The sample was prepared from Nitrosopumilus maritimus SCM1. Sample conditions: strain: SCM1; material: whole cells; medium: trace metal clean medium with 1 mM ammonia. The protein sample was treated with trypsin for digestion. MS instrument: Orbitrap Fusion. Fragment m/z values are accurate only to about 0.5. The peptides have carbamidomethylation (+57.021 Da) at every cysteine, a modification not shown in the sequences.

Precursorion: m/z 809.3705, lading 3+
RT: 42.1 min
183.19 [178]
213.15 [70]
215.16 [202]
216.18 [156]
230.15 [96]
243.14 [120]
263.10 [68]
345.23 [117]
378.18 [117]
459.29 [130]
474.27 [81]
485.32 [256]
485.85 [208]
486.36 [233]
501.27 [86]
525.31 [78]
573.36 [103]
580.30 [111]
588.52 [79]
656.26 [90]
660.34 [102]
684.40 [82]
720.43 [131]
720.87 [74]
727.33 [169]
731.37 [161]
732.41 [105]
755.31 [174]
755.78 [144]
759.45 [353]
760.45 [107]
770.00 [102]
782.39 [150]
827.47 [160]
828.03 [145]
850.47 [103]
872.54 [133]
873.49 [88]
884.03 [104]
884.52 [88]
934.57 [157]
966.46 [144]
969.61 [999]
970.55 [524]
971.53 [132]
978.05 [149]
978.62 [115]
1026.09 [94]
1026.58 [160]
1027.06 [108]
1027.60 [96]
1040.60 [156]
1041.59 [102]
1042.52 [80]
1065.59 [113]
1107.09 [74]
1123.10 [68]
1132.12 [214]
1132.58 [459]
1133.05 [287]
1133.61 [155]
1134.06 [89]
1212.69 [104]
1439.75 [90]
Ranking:
1) FDDFMAPDSSCLAPLGESPLEK - confident, 99%
Chemical formula: C106H160N24O37S2
Precursor mass error: +3.3 ppm
Share of listed intensity explained: 41%
Source protein: Type 2 DNA topoisomerase 6 subunit B (top6B, A9A3P2)
Protein positions: 410-431
Protein's organism: Nitrosopumilus maritimus
Precursor neutral mass: 2425.090 Da
Order not shown by the fragments: F1-D2, P7-S9, S10-L12, G16-E17, P19-K22
Matched peaks: 263.10: b2, 378.18: b3, 485.32: y9++, 486.36: y4, 525.31: b4, 573.36: y5, 656.26: b5, 684.40: y6-H2O, 720.43: b13-H2O++, 727.33: b6, 759.45: y7, 760.45: y7 isotope, 850.47: y16++, 872.54: y8, 873.49: y8 isotope, 969.61: y9, 970.55: y9 isotope, 1026.58: b9, 1040.60: y10, 1041.59: y10 isotope